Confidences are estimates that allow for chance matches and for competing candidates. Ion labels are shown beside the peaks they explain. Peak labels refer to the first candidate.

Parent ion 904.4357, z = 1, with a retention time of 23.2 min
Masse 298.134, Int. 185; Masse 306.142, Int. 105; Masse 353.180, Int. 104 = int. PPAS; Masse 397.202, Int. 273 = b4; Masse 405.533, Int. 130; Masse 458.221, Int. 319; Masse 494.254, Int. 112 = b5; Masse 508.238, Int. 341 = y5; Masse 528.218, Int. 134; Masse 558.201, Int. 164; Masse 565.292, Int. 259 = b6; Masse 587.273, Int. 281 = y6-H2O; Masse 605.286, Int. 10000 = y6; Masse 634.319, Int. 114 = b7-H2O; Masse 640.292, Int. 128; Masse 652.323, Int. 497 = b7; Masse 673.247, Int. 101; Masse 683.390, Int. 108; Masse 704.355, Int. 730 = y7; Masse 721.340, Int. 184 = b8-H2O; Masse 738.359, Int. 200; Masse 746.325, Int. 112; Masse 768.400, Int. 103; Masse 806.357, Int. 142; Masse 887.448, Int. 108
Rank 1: EAVPPASSF (confidence 99%)
Modified residues: none
Chemical formula: C41H61N9O14
Monoisotopic mass: 903.4338 Da
Bonds covered: 6 of 8
Taxon: Homo sapiens

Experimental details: Organism(s): Homo sapiens. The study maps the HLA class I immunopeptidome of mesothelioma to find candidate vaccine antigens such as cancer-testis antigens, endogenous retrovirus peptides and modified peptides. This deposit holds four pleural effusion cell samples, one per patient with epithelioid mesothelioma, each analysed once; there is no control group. Conditions of this sample: material: pleural effusion cells; clinical group: epithelioid malignant pleural mesothelioma; extract: HLA class I peptides (W6/32 immunoprecipitation). No protease digestion was performed before the peptides were measured. Instrument = Bruker Daltonics timsTOF series.